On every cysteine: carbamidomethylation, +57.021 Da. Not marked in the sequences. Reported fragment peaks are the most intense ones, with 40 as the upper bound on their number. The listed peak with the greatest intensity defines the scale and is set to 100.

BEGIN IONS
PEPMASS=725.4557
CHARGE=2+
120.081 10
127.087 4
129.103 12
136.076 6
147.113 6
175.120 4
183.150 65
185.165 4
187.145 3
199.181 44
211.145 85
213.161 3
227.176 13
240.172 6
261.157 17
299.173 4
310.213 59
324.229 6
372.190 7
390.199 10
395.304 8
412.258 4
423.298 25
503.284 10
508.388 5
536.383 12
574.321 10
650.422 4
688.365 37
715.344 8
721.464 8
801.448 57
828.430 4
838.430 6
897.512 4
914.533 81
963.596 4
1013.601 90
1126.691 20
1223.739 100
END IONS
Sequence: LIPLVILNALENK (prob. 50%); or LIPLVILNAIENK (prob. 50%)
Observed mass: 1448.897 Da
Ion assignments for the leading candidate: y11 at 1223.739; y9 at 1013.601; IP internal at 211.145; y8 at 914.533; IP-CO internal at 183.150; PLV internal at 310.213; y7 at 801.448; a2 at 199.181; y6 at 688.365; IPLV internal at 423.298; y10 at 1126.691; y2 at 261.157; b2 at 227.176; b5 at 536.383; y1-H2O at 129.103; y4 at 503.284; y5 at 574.321; y3 at 390.199; y3-H2O at 372.190; b3 at 324.229; y1 at 147.113; a5 at 508.388; y8-NH3 at 897.512; LNA internal at 299.173; LV-CO internal at 185.165; ILNA internal at 412.258; PLVILN internal at 650.422; LV internal at 213.161

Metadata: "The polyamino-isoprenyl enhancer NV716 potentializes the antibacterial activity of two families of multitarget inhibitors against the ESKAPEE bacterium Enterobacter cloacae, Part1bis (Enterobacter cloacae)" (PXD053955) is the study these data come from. Species sampled: Enterobacter cloacae. The sample: strain: ATCC 23355; material: cell lysate; extract: streptavidin enrichment of click-labelled proteins. Proteins were proteolysed with trypsin. The experiment used Q Exactive Plus as its mass spectrometer. Note that fragments of known charge are reported as if singly charged.